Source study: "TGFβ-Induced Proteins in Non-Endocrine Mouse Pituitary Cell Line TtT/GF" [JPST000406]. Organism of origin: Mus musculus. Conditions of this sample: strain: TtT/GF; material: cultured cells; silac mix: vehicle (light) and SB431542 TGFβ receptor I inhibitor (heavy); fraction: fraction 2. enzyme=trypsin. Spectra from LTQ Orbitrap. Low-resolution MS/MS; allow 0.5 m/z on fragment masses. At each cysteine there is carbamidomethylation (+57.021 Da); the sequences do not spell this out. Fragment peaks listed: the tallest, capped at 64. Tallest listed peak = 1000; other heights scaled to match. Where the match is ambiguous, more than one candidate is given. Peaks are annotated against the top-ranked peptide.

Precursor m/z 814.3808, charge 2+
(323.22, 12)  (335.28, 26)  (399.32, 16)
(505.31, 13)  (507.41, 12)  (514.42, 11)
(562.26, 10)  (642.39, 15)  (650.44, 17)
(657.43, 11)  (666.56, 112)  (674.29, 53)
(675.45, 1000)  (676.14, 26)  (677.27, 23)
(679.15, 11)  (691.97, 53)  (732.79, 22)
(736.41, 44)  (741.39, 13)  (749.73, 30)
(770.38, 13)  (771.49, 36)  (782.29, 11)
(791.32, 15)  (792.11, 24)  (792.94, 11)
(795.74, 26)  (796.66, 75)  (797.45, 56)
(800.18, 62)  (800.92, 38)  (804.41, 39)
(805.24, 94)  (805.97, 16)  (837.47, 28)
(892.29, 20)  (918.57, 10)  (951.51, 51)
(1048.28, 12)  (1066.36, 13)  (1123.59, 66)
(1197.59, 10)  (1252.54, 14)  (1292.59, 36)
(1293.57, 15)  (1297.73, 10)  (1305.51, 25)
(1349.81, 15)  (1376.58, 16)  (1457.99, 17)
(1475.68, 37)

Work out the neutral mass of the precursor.
The expression (m/z − 1.00728) × 2 evaluates to 1626.747 Da.

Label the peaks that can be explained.
675.45 -> y(13)(2+); 666.56 -> y(13)-H2O(2+); 805.24 -> precursor-H2O(2+); 1123.59 -> y(11); 951.51 -> y(9); 736.41 -> y(7); 1475.68 -> b(14); 837.47 -> y(8); 1305.51 -> b(12); 677.27 -> b(6); 732.79 -> y(14)(2+); 892.29 -> b(8); 1376.58 -> b(13); 791.32 -> b(7); 323.22 -> y(3)

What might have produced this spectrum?
YDPEGDNTGEQVAVK(+6) (prob. 0.99)

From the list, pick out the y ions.
y3, y7, y8, y9, y11, y13 and y14.

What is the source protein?
Tyrosine-protein kinase JAK1 (Jak1, P52332), residues 893 to 907.

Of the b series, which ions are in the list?
b6, b7, b8, b12, b13 and b14.

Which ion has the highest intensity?
Identity of m/z 675.45: y(13)(2+) - the last 13 residues (PEGDNTGEQVAVK), charge 2+.